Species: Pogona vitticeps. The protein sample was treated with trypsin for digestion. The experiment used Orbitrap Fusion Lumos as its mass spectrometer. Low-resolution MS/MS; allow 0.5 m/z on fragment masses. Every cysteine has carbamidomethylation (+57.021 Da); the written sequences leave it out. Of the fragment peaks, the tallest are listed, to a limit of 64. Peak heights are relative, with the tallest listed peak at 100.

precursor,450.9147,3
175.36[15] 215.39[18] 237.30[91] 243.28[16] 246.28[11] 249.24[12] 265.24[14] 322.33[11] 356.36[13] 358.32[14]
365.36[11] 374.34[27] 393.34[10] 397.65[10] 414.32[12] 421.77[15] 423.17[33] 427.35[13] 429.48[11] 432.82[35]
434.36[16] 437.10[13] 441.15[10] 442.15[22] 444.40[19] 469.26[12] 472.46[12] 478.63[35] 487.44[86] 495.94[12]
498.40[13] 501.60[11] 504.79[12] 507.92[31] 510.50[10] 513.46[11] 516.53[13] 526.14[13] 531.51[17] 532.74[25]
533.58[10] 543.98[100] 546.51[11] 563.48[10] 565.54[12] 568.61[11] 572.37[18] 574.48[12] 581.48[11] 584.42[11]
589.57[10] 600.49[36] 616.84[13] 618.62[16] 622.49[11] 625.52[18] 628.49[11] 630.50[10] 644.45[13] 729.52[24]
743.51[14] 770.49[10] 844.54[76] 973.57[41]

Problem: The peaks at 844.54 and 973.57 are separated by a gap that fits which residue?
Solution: A residue mass of 129.04, that of glutamate (E), matches the observed gap of 129.03.

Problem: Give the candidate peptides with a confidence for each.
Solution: {"TYLEDELIKAR": 0.99}

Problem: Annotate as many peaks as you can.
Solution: 246.28 y2; 374.34 y3; 487.44 y4; 600.49 y5; 729.52 y6; 365.36 y6²⁺; 844.54 y7; 423.17 y7²⁺; 973.57 y8; 543.98 y9²⁺; 625.52 y10²⁺; 265.24 b2; 432.82 b7²⁺; 237.30 a2

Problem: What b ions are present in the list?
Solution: b2 and b7.

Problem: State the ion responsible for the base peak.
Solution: m/z 543.98, ion y9²⁺, the last 9 residues (LEDELIKAR), charge 2+.